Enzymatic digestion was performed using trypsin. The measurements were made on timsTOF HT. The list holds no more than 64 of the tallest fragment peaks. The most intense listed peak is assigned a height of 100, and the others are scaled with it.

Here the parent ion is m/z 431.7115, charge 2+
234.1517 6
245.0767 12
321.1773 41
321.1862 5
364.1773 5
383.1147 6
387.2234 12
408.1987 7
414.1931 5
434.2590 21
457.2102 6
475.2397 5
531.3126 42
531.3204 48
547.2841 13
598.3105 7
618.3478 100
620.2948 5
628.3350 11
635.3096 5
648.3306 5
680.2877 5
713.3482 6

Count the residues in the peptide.
Its length is 8 residues.

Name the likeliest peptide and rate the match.
DESPISSK
Estimated confidence: high

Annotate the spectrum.
b2 245.08, y3 321.18, y4 434.26, y5 531.31, y6 618.35

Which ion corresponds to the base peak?
m/z 618.3478, ion y6, the last 6 residues (SPISSK), charge 1+.

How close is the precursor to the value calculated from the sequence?
The computed m/z is 431.7113; the error is therefore +0.5 ppm.

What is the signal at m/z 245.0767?
That peak, m/z 245.0767, is b2: the first 2 residues (DE), charge 1+.

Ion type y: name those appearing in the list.
y3, y4, y5 and y6.